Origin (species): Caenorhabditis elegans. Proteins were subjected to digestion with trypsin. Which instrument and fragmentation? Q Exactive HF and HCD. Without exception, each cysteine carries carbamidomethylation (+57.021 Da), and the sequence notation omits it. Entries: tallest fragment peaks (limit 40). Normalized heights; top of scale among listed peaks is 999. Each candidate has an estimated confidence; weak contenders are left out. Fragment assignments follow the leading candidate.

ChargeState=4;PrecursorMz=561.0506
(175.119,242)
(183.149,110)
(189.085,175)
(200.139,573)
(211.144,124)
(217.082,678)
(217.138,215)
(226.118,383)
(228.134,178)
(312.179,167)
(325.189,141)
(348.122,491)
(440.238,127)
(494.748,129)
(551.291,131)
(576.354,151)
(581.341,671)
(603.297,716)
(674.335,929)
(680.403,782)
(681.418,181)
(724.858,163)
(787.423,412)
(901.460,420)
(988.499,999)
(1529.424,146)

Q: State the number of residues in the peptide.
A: The peptide has 19 residues.

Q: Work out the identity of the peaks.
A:
m/z 175.119: y1
m/z 189.085: int. SE-CO
m/z 200.139: a2
m/z 217.082: int. SE
m/z 226.118: int. PQ
m/z 228.134: b2
m/z 312.179: y2
m/z 325.189: int. PQV
m/z 348.122: int. SEM
m/z 440.238: y3
m/z 494.748: y8++
m/z 551.291: y9++
m/z 581.341: b5
m/z 603.297: y4
m/z 674.335: y5
m/z 680.403: b6
m/z 724.858: y12++
m/z 787.423: y6
m/z 901.460: y7
m/z 988.499: y8

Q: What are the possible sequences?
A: NIKPQVLSEMISNLAYQHR
ID confidence: 0.99
Alternatives: none close